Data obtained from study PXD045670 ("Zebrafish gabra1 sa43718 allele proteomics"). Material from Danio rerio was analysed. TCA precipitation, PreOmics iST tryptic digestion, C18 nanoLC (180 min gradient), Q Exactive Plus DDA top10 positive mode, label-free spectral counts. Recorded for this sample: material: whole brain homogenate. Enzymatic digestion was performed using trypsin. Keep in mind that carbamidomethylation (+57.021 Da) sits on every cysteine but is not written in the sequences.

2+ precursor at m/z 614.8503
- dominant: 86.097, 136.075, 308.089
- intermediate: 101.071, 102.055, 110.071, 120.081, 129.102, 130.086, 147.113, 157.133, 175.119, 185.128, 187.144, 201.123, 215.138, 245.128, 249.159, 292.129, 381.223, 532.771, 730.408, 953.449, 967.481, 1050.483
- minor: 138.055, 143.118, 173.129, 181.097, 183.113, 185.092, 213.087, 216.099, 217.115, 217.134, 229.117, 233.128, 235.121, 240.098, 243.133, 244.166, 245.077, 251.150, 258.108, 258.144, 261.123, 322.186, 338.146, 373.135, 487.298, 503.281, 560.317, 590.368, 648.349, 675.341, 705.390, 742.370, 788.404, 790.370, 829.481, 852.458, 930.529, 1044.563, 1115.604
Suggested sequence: IANTVVQNLEK (firm)
Modifications: none
Molecular formula: C53H93N15O18
Calculated monoisotopic mass: 1227.6823 Da
Precursor error: +3.0 ppm
Explained intensity: 29%
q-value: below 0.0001
Species: Danio rerio
Matched peaks: imm. L/I = 86.097 | imm. Q = 101.071 | imm. E = 102.055 | y1-H2O = 129.102 | y1-NH3 = 130.086 | y1 = 147.113 | a2 = 157.133 | b2 = 185.128 | y2-H2O = 258.144 | y4 = 503.281 | y6 = 730.408 | y7 = 829.481 | y8 = 930.529 | y9 = 1044.563 | y10 = 1115.604